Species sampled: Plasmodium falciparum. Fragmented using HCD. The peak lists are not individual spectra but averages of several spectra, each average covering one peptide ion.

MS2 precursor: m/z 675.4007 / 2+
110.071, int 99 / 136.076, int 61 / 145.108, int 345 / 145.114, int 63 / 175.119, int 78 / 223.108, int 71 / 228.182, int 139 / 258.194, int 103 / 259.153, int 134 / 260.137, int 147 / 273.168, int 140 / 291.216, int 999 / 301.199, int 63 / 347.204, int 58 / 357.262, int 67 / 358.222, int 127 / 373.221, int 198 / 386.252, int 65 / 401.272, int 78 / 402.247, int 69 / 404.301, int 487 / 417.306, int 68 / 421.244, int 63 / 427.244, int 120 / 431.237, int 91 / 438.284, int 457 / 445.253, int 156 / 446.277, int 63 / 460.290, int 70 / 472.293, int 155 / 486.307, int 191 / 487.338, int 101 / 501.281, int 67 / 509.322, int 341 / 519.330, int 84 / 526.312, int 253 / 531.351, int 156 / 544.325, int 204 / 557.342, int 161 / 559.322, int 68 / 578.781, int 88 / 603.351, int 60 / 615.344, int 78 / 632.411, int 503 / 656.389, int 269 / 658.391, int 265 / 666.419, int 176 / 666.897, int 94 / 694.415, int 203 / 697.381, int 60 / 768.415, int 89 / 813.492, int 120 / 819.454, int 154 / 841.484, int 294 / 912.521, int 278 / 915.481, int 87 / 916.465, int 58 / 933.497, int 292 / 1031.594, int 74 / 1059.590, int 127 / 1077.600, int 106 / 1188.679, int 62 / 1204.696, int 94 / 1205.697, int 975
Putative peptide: (+144.10)-K(+144.10)NYFAFK(+144.10) - 99%
Chemical formula: C58[13C]9H100N13[15N]3O13
Matched intensity: 39%
Order taken from the database: none
Interpreted peaks: 136.076 Imm-Y, 145.108 intact tag, 291.216 y1+, 417.306 b1+, 421.244 b4++, 438.284 y2+, 509.322 y3+, 531.351 b2+, 656.389 y4+, 694.415 b3+, 813.492 a4+, 819.454 y5+, 841.484 b4+, 912.521 b5+, 916.465 y6-NH3+, 933.497 y6+, 1031.594 a6+, 1059.590 b6+